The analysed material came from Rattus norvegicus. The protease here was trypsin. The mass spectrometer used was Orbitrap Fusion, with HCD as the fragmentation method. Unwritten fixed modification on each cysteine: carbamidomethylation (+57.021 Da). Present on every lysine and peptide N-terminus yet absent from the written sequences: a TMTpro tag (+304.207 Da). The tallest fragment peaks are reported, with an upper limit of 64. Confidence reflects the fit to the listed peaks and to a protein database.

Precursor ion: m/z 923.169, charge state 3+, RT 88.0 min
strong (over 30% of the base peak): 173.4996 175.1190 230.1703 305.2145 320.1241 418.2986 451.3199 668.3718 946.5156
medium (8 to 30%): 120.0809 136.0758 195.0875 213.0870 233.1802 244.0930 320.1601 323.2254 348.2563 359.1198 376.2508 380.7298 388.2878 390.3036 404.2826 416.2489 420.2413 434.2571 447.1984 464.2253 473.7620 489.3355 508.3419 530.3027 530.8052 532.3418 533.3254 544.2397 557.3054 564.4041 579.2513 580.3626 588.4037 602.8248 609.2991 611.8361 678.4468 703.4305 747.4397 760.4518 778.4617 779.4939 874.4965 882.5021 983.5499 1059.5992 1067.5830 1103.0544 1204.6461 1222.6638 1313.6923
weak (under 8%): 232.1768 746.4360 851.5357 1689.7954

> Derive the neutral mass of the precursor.
2766.485 Da, from (m/z − 1.00728) × 3.

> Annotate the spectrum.
y1 +K at 451.3199 | y2 +I at 564.4041 | y3 +N at 678.4468 | y4 +T at 779.4939 | y7 +GCA at 1067.5830 | y8 +H at 1204.6461 | y8++ at 602.8248 | b1 +L at 418.2986 | b2 +A at 489.3355 | b3 +V at 588.4037 | b4 +D at 703.4305 | b5 +G at 760.4518 | b7 +AD at 946.5156 | b8 +I at 1059.5992 | b9 +Y at 1222.6638 | a1 at 390.3036 | int HG at 195.0875 | int DGA at 244.0930 | int DGAD at 359.1198 | Y immonium at 136.0758 | intact tag at 305.2145

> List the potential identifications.
LAVDGADIYIVEHGCATNIK, 99%